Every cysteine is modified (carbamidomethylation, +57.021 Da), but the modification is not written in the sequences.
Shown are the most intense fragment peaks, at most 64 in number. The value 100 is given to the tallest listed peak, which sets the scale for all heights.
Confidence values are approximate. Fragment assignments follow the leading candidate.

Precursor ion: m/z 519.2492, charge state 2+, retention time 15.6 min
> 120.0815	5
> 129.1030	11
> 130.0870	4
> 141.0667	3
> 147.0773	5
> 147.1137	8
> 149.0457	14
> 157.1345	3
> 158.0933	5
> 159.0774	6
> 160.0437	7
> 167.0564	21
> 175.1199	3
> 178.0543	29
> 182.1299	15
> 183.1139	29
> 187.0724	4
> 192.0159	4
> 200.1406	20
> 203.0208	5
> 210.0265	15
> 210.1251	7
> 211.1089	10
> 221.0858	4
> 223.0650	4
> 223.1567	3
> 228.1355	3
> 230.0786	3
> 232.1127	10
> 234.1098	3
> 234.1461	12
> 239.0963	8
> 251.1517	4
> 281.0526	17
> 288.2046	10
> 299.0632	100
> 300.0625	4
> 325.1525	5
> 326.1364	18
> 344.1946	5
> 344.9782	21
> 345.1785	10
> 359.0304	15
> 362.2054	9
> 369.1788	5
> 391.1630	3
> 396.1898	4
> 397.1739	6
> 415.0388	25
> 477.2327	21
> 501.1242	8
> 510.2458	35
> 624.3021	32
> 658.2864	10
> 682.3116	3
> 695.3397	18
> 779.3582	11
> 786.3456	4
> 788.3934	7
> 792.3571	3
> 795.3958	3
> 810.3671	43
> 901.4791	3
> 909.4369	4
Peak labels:
immonium F: 120.0815
y1-H2O+: 129.1030
y1-NH3+: 130.0870
y1+: 147.1137
a2+: 200.1406
b2-H2O+: 210.1251
b2-NH3+: 211.1089
b2+: 228.1355
y2+: 234.1461
b3-H2O+: 325.1525
b3-NH3+: 326.1364
y3-H2O+: 344.1946
y3-NH3+: 345.1785
y3+: 362.2054
internal FDQ: 391.1630
b4-H2O+: 396.1898
b4-NH3+: 397.1739
y4+: 477.2327
p-H2O++: 510.2458
y5+: 624.3021
b6-H2O+: 658.2864
y6+: 695.3397
b7-H2O+: 786.3456
y7-H2O+: 792.3571
y7+: 810.3671
y8+: 909.4369
Sequence: QVDAFDQSK [near certain]
Mods: none
Theoretical neutral mass: 1036.4825 Da
Mass error: +1.3 ppm
Intensity explained: 42%
Cleavages seen: 8 of 8
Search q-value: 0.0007
Organism: Kuenenia stuttgartiensis
Stretches of unproven order: none

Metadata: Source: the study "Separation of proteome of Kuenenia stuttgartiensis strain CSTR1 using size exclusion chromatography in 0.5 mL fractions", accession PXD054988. Origin (species): Candidatus Kuenenia stuttgartensis. Sample conditions: run type: fraction series; strain: CSTR1; material: cell extract; extract: size exclusion fraction F4 (0.5 mL); fraction: F4. The protease here was trypsin. The mass spectrometer used was Orbitrap Fusion, with HCD as the fragmentation method.